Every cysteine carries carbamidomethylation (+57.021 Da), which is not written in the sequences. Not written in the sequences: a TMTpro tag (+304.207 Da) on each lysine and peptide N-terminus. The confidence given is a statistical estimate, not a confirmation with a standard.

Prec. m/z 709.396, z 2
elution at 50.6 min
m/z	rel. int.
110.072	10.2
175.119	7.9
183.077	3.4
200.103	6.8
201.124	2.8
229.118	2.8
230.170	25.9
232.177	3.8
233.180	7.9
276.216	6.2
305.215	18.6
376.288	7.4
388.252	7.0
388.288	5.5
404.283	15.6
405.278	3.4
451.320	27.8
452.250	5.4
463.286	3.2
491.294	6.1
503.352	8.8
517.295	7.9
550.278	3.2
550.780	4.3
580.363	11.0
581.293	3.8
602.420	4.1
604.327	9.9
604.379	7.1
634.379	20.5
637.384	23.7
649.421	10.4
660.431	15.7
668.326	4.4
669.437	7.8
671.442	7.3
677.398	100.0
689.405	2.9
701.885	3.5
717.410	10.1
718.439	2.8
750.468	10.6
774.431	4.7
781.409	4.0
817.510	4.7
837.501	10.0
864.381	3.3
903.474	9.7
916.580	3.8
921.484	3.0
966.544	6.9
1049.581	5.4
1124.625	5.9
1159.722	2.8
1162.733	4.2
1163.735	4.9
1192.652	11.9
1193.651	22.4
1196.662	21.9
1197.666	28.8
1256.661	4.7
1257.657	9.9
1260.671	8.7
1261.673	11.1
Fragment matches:
451.320 → y1+
580.363 → y2+
637.384 → y3+
750.468 → y4+
837.501 → y5+
966.544 → y6+
452.250 → b1+
581.293 → b2+
668.326 → b3+
781.409 → b4+
517.295 → b2-CH4SO+
604.327 → b3-CH4SO+
717.410 → b4-CH4SO+
774.431 → b5-CH4SO+
903.474 → b6-CH4SO+
677.398 → precursor-CH4SO++
305.215 → whole tag
Candidates:
1. M[+15.9949]ESLGEK: 99%
Modified residues: oxidation on M1; Elemental formula: C48[13C]14H106N10[15N]4O20S; Share of listed intensity explained: 41%; Backbone bonds with an ion: 6 of 6; Source protein: Isoform 3 of Glutaminase kidney isoform, mitochondrial (GLS, O94925-3); Position in protein: 591-597; Taxon: Homo sapiens; Measured neutral mass: 1416.777 Da; Order not fixed by the main ion series: none

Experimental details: Conditions of this sample: organism: Homo sapiens; influenza A virus; strain: A549; material: cells; fraction: F13. Proteolytic enzyme: trypsin. For these spectra the fragmentation method was HCD.